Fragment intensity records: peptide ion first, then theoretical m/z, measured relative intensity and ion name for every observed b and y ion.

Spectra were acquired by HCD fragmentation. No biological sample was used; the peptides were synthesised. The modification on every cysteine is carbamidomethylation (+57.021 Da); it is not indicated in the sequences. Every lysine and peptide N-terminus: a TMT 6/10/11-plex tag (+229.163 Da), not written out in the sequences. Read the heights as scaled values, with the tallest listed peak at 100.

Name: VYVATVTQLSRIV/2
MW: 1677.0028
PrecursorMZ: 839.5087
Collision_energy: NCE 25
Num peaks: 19
231.17 5 y2
329.24 56 b1
387.27 4 y3
474.30 6 y4
492.30 20 b2
587.39 8 y5
591.37 26 b3
662.41 16 b4
724.43 62 b11^2
763.46 7 b5
780.97 100 b12^2
816.49 20 y7
862.52 13 b6
915.56 7 y8
1016.61 12 y9
1087.65 23 y10
1186.72 13 y11
1204.71 7 b9
1349.78 31 y12

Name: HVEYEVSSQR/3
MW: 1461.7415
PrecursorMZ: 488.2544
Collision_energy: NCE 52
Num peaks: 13
175.12 26 y1
184.12 8 b1^2
233.65 1 b2^2
298.17 3 b3^2
303.18 3 y2
367.23 100 b1
390.21 5 y3
466.30 21 b2
477.24 16 y4
576.31 7 y5
595.34 16 b3
705.35 2 y6
758.40 1 b4

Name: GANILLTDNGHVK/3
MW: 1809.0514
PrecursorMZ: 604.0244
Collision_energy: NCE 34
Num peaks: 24
306.71 48 y3^2
335.22 24 y4^2
376.28 100 y1
392.24 45 y5^2
449.75 10 y6^2
472.27 31 b3
475.34 97 y2
500.27 21 y7^2
556.82 10 y8^2
585.36 93 b4
612.40 21 y3
668.36 28 b11^2
669.42 24 y4
698.44 79 b5
717.90 10 b12^2
783.47 14 y5
811.52 34 b6
898.49 21 y6
912.57 10 b7
999.54 21 y7
1027.60 24 b8
1112.63 10 y8
1141.64 7 b9
1198.66 17 b10

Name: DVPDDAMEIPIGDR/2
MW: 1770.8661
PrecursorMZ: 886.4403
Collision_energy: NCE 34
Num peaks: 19
175.12 45 y1
345.20 100 b1
347.17 3 y3
444.27 60 b2
557.30 28 y5
656.35 16 b4
670.39 31 y6
771.37 43 b5
842.41 17 b6
930.47 5 y8
973.45 12 b7
1001.51 65 y9
1102.49 41 b8
1116.54 31 y10
1215.58 21 b9
1231.56 4 y11
1328.62 75 y12
1427.68 19 y13
1597.76 4 b13

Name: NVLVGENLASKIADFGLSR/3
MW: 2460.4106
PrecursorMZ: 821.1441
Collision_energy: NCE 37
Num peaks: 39
175.12 25 y1
262.15 5 y2
344.21 43 b1
375.24 2 y3
432.26 7 y4
443.28 42 b2
556.37 41 b3
579.32 100 y5
618.37 4 y9^2
655.43 25 b4
661.89 9 y10^2
694.35 6 y6
697.40 7 y11^2
712.46 6 b5
753.95 3 y12^2
765.39 9 y7
792.48 13 b11^2
810.97 7 y13^2
841.50 9 b6
849.02 7 b12^2
875.49 1 y14^2
878.47 6 y8
884.54 4 b13^2
904.00 12 y15^2
942.05 33 b14^2
953.53 9 y16^2
955.54 9 b7
1010.08 10 y17^2
1015.59 2 b15^2
1044.10 4 b16^2
1059.61 5 y18^2
1068.63 3 b8
1100.64 2 b17^2
1139.66 2 b9
1144.16 6 b18^2
1226.69 1 b10
1235.73 1 y9
1322.76 3 y10
1393.80 2 y11

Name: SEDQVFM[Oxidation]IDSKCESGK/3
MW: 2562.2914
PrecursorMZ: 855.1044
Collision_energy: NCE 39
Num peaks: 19
317.20 16 b1
376.28 16 y1
433.30 16 y2
446.24 20 b2
520.33 27 y3
561.27 100 b3
583.83 13 y6^2
627.35 70 y7^2
649.37 13 y4
684.86 8 y8^2
689.33 51 b4
741.41 6 y9^2
788.40 43 b5
809.40 19 y5
935.47 18 b6
1166.66 3 y6
1253.69 4 y7
1310.61 3 b9
1368.72 3 y8

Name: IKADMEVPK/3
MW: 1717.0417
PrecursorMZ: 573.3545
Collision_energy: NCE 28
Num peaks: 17
237.17 6 y2^2
343.25 3 b1
350.76 4 b2^2
376.28 4 y1
386.28 3 b3^2
443.79 100 b4^2
473.33 55 y2
509.31 6 b5^2
572.40 8 y3
573.83 50 b6^2
623.37 50 b7^2
688.40 7 y8^2
701.44 3 y4
832.48 28 y5
947.51 1 y6
1146.66 3 b6
1245.73 4 b7

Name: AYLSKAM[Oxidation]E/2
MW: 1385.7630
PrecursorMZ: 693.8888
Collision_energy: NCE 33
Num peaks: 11
301.21 91 b1
464.27 66 b2
511.33 93 b5^2
546.84 100 b6^2
577.35 51 b3
620.36 70 b7^2
664.39 22 b4
723.39 10 y4
810.42 35 y5
923.51 24 y6
1086.57 45 y7

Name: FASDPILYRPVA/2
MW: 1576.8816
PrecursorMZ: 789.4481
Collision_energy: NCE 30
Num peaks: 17
286.18 6 y3
377.24 14 b1
442.28 3 y4
448.28 7 b2
535.31 3 b3
605.34 2 y5
646.86 28 b9^2
650.33 98 b4
718.42 2 y6
744.92 7 b11^2
747.39 3 b5
860.47 8 b6
928.56 100 y8
973.56 7 b7
1130.62 5 y10
1136.62 3 b8
1201.66 8 y11